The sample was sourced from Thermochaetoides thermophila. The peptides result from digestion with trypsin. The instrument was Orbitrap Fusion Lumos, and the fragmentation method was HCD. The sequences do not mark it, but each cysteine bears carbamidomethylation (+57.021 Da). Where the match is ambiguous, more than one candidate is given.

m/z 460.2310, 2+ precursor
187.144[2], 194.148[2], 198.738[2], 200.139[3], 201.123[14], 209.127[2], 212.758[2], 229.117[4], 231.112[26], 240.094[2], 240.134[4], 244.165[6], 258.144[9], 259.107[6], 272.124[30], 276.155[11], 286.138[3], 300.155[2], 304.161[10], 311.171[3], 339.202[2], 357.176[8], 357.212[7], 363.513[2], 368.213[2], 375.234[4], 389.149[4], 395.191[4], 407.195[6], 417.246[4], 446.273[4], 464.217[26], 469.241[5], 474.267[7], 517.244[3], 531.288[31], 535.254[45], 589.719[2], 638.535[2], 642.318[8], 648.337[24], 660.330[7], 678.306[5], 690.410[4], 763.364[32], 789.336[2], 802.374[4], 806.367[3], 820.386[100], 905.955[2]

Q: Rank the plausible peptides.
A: VGDIAGMEK
Match confidence: confident

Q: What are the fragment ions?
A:
y2: 276.155
y3: 407.195
y4: 464.217
y5: 535.254
y6: 648.337
y7: 763.364
y8: 820.386
b3: 272.124
y2-H2O: 258.144
y5-H2O: 517.244
y8-H2O: 802.374
DI-CO internal: 201.123
DI internal: 229.117
GDI internal: 286.138
DIA internal: 300.155
GDIA internal: 357.176
AGME internal: 389.149

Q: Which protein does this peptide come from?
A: Palmitoyltransferase (CTHT_0022030, G0S400, Chaetomium thermophilum), residues 55 to 63.